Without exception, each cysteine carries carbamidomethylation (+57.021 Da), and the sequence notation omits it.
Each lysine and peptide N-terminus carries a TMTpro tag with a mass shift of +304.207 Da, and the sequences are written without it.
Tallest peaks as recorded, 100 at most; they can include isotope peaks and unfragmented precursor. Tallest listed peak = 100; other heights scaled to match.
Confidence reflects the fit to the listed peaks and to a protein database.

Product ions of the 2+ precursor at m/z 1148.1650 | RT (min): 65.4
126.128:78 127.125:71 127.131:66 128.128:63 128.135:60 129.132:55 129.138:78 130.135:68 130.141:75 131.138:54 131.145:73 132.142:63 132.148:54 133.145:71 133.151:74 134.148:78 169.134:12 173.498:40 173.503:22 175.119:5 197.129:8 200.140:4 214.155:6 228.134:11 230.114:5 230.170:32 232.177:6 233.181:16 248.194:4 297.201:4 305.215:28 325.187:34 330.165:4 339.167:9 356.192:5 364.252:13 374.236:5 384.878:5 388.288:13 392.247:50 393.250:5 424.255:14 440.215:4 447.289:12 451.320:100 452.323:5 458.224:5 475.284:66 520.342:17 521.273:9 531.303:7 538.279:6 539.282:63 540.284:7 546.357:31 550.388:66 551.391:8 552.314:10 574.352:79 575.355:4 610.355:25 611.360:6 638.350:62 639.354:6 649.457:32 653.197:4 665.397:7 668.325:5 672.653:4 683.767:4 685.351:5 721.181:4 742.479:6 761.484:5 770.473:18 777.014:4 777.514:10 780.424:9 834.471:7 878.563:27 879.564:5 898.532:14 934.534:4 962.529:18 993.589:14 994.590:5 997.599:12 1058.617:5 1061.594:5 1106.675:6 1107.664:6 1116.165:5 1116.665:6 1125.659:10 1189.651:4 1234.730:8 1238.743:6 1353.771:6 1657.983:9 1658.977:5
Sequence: SM(ox)VPVQVQLDTQVVK (confidence 0.99)
Modified residues: oxidation on M2
Chemical formula: C89[13C]14H177N21[15N]4O30S
Precursor error: -0.5 ppm
Intensity explained: 87%
Backbone bonds with an ion: 13 of 14
From protein: Regulator of chromosome condensation 1 (Rcc1, A0A8I6AEW5)
Location: 243-257
Protein's organism: Rattus norvegicus
Residues whose order the peaks leave open: P4-V5
Marked peaks: 451.320 (y1), 574.352 (b3-CH4SO), 129.138 (reporter), 134.148 (reporter), 126.128 (reporter), 130.141 (reporter), 133.151 (reporter), 131.145 (reporter), 127.125 (reporter), 133.145 (reporter), 130.135 (reporter), 550.388 (y2), 475.284 (b2-CH4SO), 127.131 (reporter), 539.282 (b2), 128.128 (reporter), 132.142 (reporter), 638.350 (b3), 128.135 (reporter), 129.132 (reporter), 131.138 (reporter), 132.148 (reporter), 392.247 (b1), 325.187 (internal-PVQ), 649.457 (y3), 305.215 (cleaved tag), 878.563 (y5), 610.355 (a3), 962.529 (b6), 770.473 (b5-CH4SO), 993.589 (y6), 424.255 (internal-VPVQ), 898.532 (b6-CH4SO), 364.252 (a1), 169.134 (internal-VP-CO), 997.599 (b7-CH4SO), 228.134 (internal-VQ), 552.314 (internal-PVQVQ), 1125.659 (b8-CH4SO), 777.514 (y4), 1657.983 (y12), 521.273 (b2-H2O), 197.129 (internal-VP), 551.391 (y2 isotope), 1234.730 (y8), 834.471 (b5), 540.284 (b2 isotope), 665.397 (internal-PVQVQL), 639.354 (b3 isotope), 1353.771 (b10-CH4SO), 1116.665 (parent-CH4SO++ isotope), 1238.743 (b9-CH4SO), 1106.675 (y7), 611.360 (a3 isotope), 356.192 (internal-QVQ), 458.224 (internal-QLDT), 994.590 (y6 isotope), 393.250 (b1 isotope), 1116.165 (parent-CH4SO++), 879.564 (y5 isotope), 230.114 (internal-TQ), 1061.594 (b7), 452.323 (y1 isotope), 1658.977 (y12 isotope), 1189.651 (b8), 330.165 (internal-LDT), 200.140 (internal-VQ-CO), 934.534 (a6), 575.355 (b3-CH4SO isotope)

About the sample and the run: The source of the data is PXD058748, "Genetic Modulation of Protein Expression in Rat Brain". Material from Rattus norvegicus was analysed. Conditions of this sample: material: whole brain. The protease here was trypsin. Fragmentation by HCD; spectra measured on Orbitrap Fusion.